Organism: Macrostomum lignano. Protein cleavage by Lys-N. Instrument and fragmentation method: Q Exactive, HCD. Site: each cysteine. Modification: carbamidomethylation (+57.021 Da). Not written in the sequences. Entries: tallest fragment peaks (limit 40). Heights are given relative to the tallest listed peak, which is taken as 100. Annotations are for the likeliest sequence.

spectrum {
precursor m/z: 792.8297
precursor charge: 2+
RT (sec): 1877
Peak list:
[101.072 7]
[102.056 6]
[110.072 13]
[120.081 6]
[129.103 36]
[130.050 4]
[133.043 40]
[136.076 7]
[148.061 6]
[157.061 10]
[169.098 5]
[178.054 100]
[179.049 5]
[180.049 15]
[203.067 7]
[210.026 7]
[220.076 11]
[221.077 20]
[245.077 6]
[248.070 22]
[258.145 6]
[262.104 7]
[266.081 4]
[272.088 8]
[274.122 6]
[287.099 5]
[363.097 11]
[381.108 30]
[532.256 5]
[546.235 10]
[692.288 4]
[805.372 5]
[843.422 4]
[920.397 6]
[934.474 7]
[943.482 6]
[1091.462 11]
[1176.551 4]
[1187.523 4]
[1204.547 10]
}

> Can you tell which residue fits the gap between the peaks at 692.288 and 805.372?
The difference is 113.084, which corresponds to leucine or isoleucine (L/I), residue mass 113.084.

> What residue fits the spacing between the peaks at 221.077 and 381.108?
The gap comes to 160.031. The residue that fits is cysteine (C) with carbamidomethylation, residue mass 160.031.

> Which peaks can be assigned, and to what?
m/z 221.077: y2 +SD
m/z 381.108: y3 +C
m/z 532.256: b5
m/z 692.288: b6 +C
m/z 805.372: b7 +L
m/z 920.397: b8 +D
m/z 1091.462: b10 +NG
m/z 546.235: b10^2+
m/z 1204.547: b11 +L
m/z 203.067: y2-H2O
m/z 363.097: y3-H2O
m/z 1187.523: b11-NH3
m/z 1176.551: a11
m/z 287.099: int. DNG
m/z 101.072: Imm-Q
m/z 133.043: Imm-C(cam)

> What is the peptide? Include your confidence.
KSGQMCLDNGLCSD
Probability correct: 99%

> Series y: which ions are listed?
y2 and y3.

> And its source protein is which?
ShKT domain-containing protein (A0A1I8IW12), residues 204 to 217 (shared; other genes: 2).

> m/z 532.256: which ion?
That peak, m/z 532.256, is b5: the first 5 residues (KSGQM), charge 1+.

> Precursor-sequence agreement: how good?
Expected m/z 792.8262; deviation +4.4 ppm.